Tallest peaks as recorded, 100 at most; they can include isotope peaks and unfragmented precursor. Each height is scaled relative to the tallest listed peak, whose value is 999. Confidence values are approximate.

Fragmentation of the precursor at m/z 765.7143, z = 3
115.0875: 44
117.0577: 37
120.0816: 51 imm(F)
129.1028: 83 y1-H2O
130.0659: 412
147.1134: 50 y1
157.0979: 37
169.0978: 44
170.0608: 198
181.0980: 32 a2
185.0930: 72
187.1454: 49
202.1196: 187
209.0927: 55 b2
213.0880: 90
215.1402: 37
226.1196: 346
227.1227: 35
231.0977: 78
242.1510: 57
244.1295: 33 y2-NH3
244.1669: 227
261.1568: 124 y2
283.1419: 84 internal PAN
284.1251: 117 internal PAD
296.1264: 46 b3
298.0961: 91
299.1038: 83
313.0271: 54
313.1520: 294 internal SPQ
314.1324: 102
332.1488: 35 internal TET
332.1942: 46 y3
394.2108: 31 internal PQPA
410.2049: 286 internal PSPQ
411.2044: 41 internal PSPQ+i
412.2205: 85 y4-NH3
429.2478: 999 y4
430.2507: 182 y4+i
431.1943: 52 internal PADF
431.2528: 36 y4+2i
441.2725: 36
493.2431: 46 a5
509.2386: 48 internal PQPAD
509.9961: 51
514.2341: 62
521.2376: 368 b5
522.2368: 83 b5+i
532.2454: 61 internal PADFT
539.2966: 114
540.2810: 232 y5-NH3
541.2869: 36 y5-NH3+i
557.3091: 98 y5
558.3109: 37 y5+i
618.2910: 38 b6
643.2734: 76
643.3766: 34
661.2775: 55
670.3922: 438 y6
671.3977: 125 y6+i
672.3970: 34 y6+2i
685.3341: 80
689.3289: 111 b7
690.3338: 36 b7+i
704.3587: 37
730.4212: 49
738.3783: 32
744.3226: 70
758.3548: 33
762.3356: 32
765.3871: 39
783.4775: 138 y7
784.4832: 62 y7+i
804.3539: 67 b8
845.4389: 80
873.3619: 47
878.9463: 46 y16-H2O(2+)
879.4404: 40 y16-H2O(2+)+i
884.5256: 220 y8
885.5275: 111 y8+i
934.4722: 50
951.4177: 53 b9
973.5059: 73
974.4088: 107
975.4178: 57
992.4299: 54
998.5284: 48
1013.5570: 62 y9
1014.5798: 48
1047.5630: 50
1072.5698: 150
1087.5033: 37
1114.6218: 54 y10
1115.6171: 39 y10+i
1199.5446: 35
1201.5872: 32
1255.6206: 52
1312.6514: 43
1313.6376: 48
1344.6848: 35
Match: (-17.03)-QPSPQPADFTETETILQPANK (secure, 99%)
Modifications: cyclisation to pyroglutamate on the N-terminus
Chemical formula: C101H155N25O36
Calculated monoisotopic mass: 2294.1067 Da
Mass error: +6.3 ppm
Share of listed intensity explained: 57%
Protein: Glycogenin-2 (GYG2, O15488)
Location: 397-417
Stretches of unproven order: Q1-P2, P4-Q5, T10-E11

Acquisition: In terms of species, the sample is from Homo sapiens. Fragmented using HCD.